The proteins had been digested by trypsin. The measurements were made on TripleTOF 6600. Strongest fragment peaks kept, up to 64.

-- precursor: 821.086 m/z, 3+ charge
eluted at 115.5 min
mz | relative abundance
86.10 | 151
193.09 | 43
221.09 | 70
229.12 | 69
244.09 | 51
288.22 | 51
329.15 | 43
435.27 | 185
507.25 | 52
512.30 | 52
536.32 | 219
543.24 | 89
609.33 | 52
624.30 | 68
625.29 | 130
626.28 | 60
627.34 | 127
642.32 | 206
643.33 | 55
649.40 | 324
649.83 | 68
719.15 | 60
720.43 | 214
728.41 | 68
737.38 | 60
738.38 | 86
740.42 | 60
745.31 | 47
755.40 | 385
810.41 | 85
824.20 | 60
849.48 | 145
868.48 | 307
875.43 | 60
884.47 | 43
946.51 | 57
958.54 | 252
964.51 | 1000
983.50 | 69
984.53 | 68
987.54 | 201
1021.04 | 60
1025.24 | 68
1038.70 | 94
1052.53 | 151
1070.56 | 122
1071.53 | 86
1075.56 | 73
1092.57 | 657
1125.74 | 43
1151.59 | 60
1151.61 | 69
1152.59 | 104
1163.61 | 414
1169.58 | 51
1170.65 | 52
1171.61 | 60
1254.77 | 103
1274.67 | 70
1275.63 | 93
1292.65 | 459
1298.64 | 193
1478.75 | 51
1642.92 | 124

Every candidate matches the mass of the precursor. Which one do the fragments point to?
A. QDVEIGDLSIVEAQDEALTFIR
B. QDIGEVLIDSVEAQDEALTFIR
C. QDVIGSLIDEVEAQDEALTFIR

Choice B (QDIGEVLIDSVEAQDEALTFIR). b and y ions matched: 13 for A, 18 for B and 12 for C.

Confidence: confident, 99%
Fragment annotation:
* 86.10 = Imm-L/I
* 244.09 = b2
* 435.27 = y3
* 536.32 = y4
* 543.24 = b5
* 624.30 = b6-H2O
* 625.29 = b6-NH3
* 642.32 = b6
* 649.40 = y5
* 720.43 = y6
* 737.38 = b7-H2O
* 738.38 = b7-NH3
* 755.40 = b7
* 849.48 = y7
* 868.48 = b8
* 946.51 = y8-H2O
* 964.51 = y8
* 983.50 = b9
* 1052.53 = b10-H2O
* 1070.56 = b10
* 1075.56 = y9-NH3
* 1092.57 = y9
* 1151.59 = b11-H2O
* 1152.59 = b11-NH3
* 1163.61 = y10
* 1275.63 = y11-NH3
* 1292.65 = y11
* 1298.64 = b12
* 1478.75 = y13